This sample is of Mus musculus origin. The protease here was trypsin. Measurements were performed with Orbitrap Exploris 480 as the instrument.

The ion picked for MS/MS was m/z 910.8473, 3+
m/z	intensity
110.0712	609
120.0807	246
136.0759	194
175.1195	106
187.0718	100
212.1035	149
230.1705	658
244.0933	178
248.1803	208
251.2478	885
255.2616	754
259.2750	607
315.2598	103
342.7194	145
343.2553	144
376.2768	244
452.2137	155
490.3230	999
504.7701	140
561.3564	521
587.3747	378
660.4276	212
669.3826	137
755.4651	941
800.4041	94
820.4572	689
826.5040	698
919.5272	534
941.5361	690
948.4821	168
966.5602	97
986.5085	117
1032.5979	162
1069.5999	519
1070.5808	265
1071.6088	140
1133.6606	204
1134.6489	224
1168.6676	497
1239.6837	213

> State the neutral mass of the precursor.
The m/z less the proton mass (1.00728), all multiplied by 3, is 2729.520 Da.

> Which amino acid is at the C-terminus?
K (lysine).

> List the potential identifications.
[+229.1629]-IFPPAADQVATGTVTIVC[+57.0215]VANK[+229.1629]
Assignment confidence: 99%

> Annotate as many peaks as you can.
120.0807 immonium F
187.0718 internal-AD
230.1705 intact tag
244.0933 internal-DQ
315.2598 a1+
343.2553 b1+
376.2768 y1+
452.2137 internal-PPAAD
490.3230 b2+
561.3564 y3+
587.3747 b3+
660.4276 y4+
755.4651 b5+
820.4572 y5+
826.5040 b6+
919.5272 y6+
941.5361 b7+
1032.5979 y7+
1069.5999 b8+
1133.6606 y8+
1168.6676 b9+
1239.6837 b10+

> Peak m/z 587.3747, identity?
mz=587.3747; ion=b3+; description=the first 3 residues (IFP), charge 1+

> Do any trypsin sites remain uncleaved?
Missed sites: 0.

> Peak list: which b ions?
b1, b2, b3, b5, b6, b7, b8, b9 and b10.

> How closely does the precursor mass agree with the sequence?
Theoretical m/z = 910.8470, thus error = +0.3 ppm.